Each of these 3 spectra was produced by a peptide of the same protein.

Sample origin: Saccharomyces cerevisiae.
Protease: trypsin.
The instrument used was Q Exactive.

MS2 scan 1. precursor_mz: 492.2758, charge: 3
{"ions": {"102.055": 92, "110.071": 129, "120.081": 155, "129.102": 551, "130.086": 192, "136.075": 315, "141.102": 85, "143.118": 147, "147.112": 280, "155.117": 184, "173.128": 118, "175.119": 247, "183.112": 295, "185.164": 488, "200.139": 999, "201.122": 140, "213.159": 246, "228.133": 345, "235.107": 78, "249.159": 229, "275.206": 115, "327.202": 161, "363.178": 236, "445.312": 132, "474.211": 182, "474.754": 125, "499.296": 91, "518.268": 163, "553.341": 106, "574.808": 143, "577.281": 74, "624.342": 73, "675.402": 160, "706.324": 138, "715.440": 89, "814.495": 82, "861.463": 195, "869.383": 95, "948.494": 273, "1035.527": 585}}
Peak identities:
mz,ion
147.112,y1 +K
275.206,y2 +K
445.312,y4 +GI
675.402,y6 +TE
861.463,y8 +GE
948.494,y9 +S
474.754,y9 2+
1035.527,y10 +S
518.268,y10 2+
574.808,y11 2+ +L
624.342,y12 2+ +V
228.133,b2 +NL
327.202,b3 +V
129.102,y1-H2O
130.086,y1-NH3
200.139,a2
173.128,LS-CO internal
183.112,LS-H2O internal
185.164,LV-CO internal
201.122,LS internal
213.159,LV internal
102.055,immonium E
ID: NLVLSSGETEGIKK
ID confidence: high, 99%

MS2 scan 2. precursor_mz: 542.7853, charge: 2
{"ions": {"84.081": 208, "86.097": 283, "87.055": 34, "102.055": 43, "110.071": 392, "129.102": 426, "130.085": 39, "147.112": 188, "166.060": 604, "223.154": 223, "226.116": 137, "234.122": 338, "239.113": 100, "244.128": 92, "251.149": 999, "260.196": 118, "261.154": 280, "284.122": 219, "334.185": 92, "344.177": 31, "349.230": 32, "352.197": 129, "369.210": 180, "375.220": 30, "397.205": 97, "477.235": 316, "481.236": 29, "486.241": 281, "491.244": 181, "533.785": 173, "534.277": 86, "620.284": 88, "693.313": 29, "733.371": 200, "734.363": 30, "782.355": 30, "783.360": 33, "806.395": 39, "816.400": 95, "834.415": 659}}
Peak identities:
mz,ion
147.112,y1 +K
261.154,y2 +N
491.244,y4 +TE
620.284,y5 +E
733.371,y6 +L
834.415,y7 +T
486.241,y8 2+ +H
251.149,b2 +IH
352.197,b3 +T
129.102,y1-H2O
130.085,y1-NH3
244.128,y2-NH3
816.400,y7-H2O
477.235,y8-H2O 2+
334.185,b3-H2O
806.395,b7-H2O
223.154,a2
239.113,HT internal
344.177,TLE internal
481.236,HTLE internal
84.081,immonium K-NH3
86.097,immonium L/I
87.055,immonium N
102.055,immonium E
110.071,immonium H
ID: IHTLETENK
ID confidence: high, 99%

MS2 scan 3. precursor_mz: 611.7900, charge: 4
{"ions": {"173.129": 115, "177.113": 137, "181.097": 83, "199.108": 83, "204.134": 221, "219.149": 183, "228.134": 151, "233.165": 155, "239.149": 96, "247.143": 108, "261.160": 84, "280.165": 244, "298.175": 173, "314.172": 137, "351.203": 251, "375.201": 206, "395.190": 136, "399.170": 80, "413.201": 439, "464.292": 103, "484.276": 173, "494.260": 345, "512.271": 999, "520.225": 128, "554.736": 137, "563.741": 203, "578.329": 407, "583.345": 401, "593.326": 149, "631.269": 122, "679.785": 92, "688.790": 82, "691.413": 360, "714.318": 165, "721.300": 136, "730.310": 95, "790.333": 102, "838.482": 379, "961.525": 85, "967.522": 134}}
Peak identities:
mz,ion
204.134,y2 +GK
351.203,y3 +F
578.329,y5 +NL
691.413,y6 +I
838.482,y7 +F
967.522,y8 +E
520.225,b9 2+
563.741,b10 2+ +S
688.790,b12 2+ +YS
239.149,b2-H2O
554.736,b10-H2O 2+
679.785,b12-H2O 2+
730.310,b13-H2O 2+
375.201,FIN internal
ID: KQEQSHEGDSYSTEFINLFGK
ID confidence: high, 99%

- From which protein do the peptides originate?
  Transcriptional activator of sulfur metabolism MET4 (MET4, P32389).

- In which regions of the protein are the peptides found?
  KQEQSHEGDSYSTEFINLFGK (2-22), IHTLETENK (632-640), NLVLSSGETEGIKK (644-657).

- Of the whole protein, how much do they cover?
  7%, that is 44 of 672 residues.